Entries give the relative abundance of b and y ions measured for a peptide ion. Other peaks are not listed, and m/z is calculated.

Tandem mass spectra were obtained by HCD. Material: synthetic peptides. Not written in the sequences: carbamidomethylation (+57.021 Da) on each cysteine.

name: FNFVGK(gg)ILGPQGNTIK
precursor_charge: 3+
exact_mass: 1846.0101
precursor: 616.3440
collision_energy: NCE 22
147.113 (4) "y1", 260.197 (1) "y2", 262.119 (60) "b2", 379.214 (28) "y7^2", 407.725 (31) "y8^2", 409.187 (33) "b3"
460.753 (4) "b7^2", 464.267 (15) "y9^2", 508.255 (17) "b4", 517.295 (7) "b8^2", 520.809 (7) "y10^2", 532.309 (9) "y5"
545.806 (7) "b9^2", 641.878 (8) "y11^2", 660.367 (3) "y6", 670.388 (98) "y12^2", 719.922 (63) "y13^2", 757.420 (34) "y7"
793.457 (100) "y14^2", 807.415 (6) "b6", 814.442 (70) "y8", 850.478 (17) "y15^2", 920.499 (17) "b7", 927.526 (23) "y9"
1033.583 (9) "b8", 1040.610 (5) "y10", 1090.604 (8) "b9"

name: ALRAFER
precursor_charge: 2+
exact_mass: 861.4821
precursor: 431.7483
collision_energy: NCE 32
175.119 (100) "y1", 185.128 (19) "b2", 304.162 (6) "y2", 339.688 (14) "y5^2", 341.230 (18) "b3", 396.230 (7) "y6^2"
412.267 (10) "b4", 451.230 (20) "y3", 522.267 (79) "y4", 559.335 (30) "b5", 688.378 (66) "b6"

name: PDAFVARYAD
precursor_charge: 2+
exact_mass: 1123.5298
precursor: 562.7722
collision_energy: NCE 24
134.045 (5) "y1", 205.082 (10) "y2", 213.087 (100) "b2", 284.124 (90) "b3", 368.145 (5) "y3", 379.203 (10) "b7^2"
431.193 (48) "b4", 460.735 (29) "b8^2", 496.253 (76) "b9^2", 524.246 (19) "y4", 530.261 (29) "b5", 595.283 (95) "y5"
601.298 (5) "b6", 694.352 (86) "y6", 757.399 (10) "b7", 841.420 (48) "y7", 912.457 (62) "y8", 1027.484 (43) "y9"

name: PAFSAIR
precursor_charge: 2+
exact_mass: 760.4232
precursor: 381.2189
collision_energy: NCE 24
169.097 (85) "b2", 175.119 (13) "y1", 288.203 (3) "y2", 297.174 (2) "y5^2", 316.166 (8) "b3", 359.240 (9) "y3"
403.198 (1) "b4", 446.272 (39) "y4", 474.235 (2) "b5", 593.341 (100) "y5", 664.378 (74) "y6"

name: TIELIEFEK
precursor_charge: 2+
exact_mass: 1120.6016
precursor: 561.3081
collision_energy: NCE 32
147.113 (8) "y1", 215.139 (54) "b2", 276.155 (8) "y2", 333.179 (1) "y5^2", 344.182 (14) "b3", 423.224 (28) "y3"
457.266 (4) "b4", 552.266 (25) "y4", 665.350 (24) "y5", 778.435 (28) "y6", 907.477 (100) "y7", 1020.561 (2) "y8"